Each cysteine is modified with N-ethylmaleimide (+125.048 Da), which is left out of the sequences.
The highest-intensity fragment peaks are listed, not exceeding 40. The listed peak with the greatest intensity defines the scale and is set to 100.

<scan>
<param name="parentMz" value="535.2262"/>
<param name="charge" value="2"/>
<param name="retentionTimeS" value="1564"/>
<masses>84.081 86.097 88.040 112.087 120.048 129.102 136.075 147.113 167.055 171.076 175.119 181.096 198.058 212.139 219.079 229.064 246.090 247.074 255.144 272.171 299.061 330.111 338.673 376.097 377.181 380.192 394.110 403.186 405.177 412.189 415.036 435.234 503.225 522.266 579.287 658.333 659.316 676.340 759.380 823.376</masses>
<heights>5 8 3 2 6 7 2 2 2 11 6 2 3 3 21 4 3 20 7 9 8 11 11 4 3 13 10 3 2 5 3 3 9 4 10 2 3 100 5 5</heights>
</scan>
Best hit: DMM[Oxidation]PGSYPR
Chance of being right: 99%
Modifications: oxidation on M3
Formula: C44H68N12O15S2
Calculated monoisotopic mass: 1068.4369 Da
Mass error: +0.9 ppm
Share of listed intensity explained: 81%
Bond coverage: 7 of 8
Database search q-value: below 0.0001
Protein: NADH dehydrogenase [ubiquinone] 1 beta subcomplex subunit 8, mitochondrial (Ndufb8, B2RYS8)
Position in protein: 35-43
Organism: Rattus norvegicus
Precursor neutral mass: 1068.438 Da
What each peak is: 676.34: y6, 219.08: a2, 247.07: b2, 380.19: y7-64^2, 330.11: b3-64, 338.67: y6^2, 579.29: y5, 394.11: b3, 503.23: precursor-64^2, 272.17: y2, 255.14: y2-17, 175.12: y1, 759.38: y7-64, 823.38: y7, 412.19: y7^2, 376.10: b3-18, 522.27: y4, 229.06: b2-18, 403.19: y7-18^2, 435.23: y3, 659.32: y6-17, 88.04: a1, 658.33: y6-18, 112.09: imm. R-17, 405.18: int. PGSY, 136.08: imm. Y

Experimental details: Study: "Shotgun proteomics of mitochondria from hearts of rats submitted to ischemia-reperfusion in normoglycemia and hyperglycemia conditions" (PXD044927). Species sampled: Rattus norvegicus. Recorded for this sample: material: cardiac mitochondria; treatment: ex vivo ischemia-reperfusion; medium: hyperglycemic Krebs-Henseleit buffer. Digestion: trypsin. Acquisition instrument: Q Exactive HF.